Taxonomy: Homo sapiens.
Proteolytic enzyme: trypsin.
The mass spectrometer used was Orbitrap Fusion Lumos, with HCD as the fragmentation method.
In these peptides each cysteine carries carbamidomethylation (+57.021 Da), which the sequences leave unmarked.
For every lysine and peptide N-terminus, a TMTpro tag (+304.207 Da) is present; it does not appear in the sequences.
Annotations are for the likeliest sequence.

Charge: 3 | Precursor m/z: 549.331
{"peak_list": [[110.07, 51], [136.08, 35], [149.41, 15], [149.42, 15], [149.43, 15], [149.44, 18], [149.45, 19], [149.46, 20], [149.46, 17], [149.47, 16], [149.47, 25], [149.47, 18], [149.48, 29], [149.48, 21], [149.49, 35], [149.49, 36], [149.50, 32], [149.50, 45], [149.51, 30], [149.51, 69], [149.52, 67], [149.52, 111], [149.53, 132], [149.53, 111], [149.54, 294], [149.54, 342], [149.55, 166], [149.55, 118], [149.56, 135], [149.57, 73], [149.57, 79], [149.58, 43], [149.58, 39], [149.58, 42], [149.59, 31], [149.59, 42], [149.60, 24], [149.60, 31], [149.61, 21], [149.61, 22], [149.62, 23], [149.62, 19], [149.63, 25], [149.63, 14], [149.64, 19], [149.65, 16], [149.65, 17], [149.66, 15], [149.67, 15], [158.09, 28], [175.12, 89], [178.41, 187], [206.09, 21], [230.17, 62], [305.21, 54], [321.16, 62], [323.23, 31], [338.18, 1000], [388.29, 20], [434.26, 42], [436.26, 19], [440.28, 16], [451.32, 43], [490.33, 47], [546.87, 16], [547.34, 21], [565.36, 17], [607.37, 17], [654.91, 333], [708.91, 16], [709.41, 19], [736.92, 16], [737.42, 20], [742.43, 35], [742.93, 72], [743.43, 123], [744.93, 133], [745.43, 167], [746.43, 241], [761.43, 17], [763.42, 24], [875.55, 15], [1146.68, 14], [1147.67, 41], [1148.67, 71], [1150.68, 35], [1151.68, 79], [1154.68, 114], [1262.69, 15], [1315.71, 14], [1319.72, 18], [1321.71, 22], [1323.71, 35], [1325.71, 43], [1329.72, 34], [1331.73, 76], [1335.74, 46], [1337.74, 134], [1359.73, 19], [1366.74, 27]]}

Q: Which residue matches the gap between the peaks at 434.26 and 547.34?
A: The separation is 113.08, consistent with leucine or isoleucine (L/I) at residue mass 113.08.

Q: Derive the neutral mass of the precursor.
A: (m/z − 1.00728) × 3 = 1644.971 Da.

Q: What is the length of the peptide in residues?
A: Number of residues: 8.

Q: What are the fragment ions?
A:
- 136.08: imm(Y)
- 158.09: y1-NH3
- 175.12: y1
- 305.21: intact tag
- 321.16: y2-NH3
- 338.18: y2
- 434.26: b1
- 490.33: b3²⁺
- 546.87: b4²⁺
- 547.34: b2
- 654.91: b6²⁺

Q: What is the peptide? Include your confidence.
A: ELKLTDYR
ID confidence: 98%
Competing matches: none in contention

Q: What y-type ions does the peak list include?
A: y1 and y2.

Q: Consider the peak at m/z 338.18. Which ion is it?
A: Assignment for m/z 338.18: y2, i.e. the last 2 residues (YR), charge 1+.

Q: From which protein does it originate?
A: Peroxiredoxin-4 (PRDX4, Q13162), residues 100 to 107.

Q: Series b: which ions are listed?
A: b1, b2, b3, b4 and b6.